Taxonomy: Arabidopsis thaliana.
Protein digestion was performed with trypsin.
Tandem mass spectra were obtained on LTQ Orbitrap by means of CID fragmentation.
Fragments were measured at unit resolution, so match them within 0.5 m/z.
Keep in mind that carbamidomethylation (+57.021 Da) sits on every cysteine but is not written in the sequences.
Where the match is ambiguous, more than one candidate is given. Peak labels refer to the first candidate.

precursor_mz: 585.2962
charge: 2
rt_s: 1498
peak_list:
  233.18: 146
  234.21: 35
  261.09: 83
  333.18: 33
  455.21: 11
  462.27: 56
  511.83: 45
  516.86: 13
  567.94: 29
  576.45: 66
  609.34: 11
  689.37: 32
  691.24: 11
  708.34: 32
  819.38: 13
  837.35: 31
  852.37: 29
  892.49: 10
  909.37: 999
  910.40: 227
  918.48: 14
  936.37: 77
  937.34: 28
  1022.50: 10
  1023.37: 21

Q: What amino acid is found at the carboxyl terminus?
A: K (lysine).

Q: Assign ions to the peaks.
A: 333.18 (y3 +VSK), 462.27 (y4 +E), 689.37 (y6 +QV), 852.37 (y7 +M(diox)), 909.37 (y8 +G), 1022.50 (y9 +I), 511.83 (y9²⁺), 261.09 (b2 +FI), 609.34 (b5 +GM(diox)Q), 708.34 (b6 +V), 837.35 (b7 +E), 936.37 (b8 +V), 1023.37 (b9 +S), 691.24 (b6-NH3), 819.38 (b7-H2O), 918.48 (b8-H2O), 233.18 (a2), 576.45 (p-H2O²⁺), 910.40 (y8 M+1), 937.34 (b8 M+1)

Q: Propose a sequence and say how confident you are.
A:
1. FIGM(diox)QVEVSK (90%)

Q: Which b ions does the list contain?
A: b2, b5, b6, b7, b8 and b9.